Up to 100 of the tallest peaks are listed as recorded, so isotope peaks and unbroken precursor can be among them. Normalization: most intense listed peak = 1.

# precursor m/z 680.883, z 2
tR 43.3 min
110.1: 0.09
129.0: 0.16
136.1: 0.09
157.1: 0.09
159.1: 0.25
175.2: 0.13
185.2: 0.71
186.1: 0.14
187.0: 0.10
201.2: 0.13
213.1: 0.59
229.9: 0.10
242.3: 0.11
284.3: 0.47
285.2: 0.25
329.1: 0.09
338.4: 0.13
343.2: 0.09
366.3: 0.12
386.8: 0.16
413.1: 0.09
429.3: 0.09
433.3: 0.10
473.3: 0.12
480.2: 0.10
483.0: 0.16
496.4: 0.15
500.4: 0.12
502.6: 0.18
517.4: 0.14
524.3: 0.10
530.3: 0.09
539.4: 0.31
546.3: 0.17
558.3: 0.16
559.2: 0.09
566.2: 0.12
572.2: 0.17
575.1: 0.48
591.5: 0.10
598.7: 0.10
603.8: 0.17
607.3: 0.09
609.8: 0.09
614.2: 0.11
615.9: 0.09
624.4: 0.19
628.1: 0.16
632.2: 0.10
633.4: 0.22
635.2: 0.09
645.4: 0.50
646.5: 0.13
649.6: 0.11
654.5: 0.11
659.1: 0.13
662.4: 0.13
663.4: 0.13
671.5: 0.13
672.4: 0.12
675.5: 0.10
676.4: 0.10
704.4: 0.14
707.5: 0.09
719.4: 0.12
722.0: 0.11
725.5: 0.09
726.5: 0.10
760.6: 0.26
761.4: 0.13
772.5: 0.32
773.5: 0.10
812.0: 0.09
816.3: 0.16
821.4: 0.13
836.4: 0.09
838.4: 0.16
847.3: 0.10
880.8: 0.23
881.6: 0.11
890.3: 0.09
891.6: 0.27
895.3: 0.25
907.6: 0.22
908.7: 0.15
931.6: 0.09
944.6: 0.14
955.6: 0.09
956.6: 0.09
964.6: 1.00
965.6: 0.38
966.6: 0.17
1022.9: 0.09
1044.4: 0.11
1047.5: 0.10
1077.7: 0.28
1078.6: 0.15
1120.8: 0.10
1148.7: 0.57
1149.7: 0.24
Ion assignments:
* 175.2 = y1 +R
* 558.3 = y5
* 645.4 = y6 +S
* 760.6 = y7 +D
* 907.6 = y8 +F
* 964.6 = y9 +G
* 483.0 = y9++
* 1077.7 = y10 +L
* 539.4 = y10++
* 1148.7 = y11 +A
* 575.1 = y11++
* 624.4 = y12++ +V
* 213.1 = b2 +IV
* 284.3 = b3 +A
* 185.2 = a2
* 646.5 = y6 isotope
* 761.4 = y7 isotope
* 908.7 = y8 isotope
* 965.6 = y9 isotope
* 1078.6 = y10 isotope
* 1149.7 = y11 isotope
Match: IVALGFDSPTGKR
Chance of being right: 0.99
Alternative assignments: none in contention
Modifications: none; Calculated mass: 1359.7510 Da; Matched intensity: 42%; Cleavages seen: 9 of 12

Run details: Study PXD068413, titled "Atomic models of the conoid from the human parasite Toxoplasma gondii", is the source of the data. In terms of species, the sample is from Toxoplasma gondii. The proteins were cleaved with trypsin. Instrument for these spectra: Orbitrap Eclipse. Fragment tolerance: 0.5 m/z.